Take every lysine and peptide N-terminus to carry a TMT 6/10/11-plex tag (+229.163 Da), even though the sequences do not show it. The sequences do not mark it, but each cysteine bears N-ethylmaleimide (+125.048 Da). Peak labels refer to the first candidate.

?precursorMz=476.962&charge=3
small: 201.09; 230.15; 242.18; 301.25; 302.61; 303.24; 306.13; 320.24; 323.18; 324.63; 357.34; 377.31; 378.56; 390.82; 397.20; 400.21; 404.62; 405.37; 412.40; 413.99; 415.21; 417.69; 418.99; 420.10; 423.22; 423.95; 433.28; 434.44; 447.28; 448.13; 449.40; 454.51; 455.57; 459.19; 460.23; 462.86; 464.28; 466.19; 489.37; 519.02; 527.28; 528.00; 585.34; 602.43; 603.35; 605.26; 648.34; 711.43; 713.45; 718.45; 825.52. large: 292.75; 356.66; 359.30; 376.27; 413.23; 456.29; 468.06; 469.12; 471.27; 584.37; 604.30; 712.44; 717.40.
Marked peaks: 292.75 = b4²⁺, 302.61 = y2²⁺, 356.66 = b5²⁺, 376.27 = y1, 377.31 = y1 M+1, 400.21 = b2, 413.23 = b6²⁺, 423.22 = y4²⁺, 527.28 = b7²⁺, 584.37 = b4, 585.34 = b4 M+1, 604.30 = y2, 605.26 = y2 M+1, 712.44 = b5, 713.45 = b5 M+1, 717.40 = y3, 718.45 = y3 M+1, 825.52 = b6
Putative peptide: GIALQLCK (prob. 0.99)
Chemical formula: C59[13C]8H115N13[15N]2O16S
Calculated mass: 1427.8576 Da
Share of listed intensity explained: 55%
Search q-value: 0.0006
Protein match: Dehydrogenase/reductase SDR family member 1 (Dhrs1, Q99L04)
Location: 22-29
Protein's organism: Mus musculus
Order not fixed by the main ion series: G1-I2, A3-L4

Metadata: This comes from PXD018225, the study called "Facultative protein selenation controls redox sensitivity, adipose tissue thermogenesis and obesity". In terms of species, the sample is from Mus musculus. The proteins had been digested by trypsin. The mass spectrometer used was LTQ Orbitrap Velos, with CID as the fragmentation method. Fragments were measured at unit resolution, so match them within 0.5 m/z.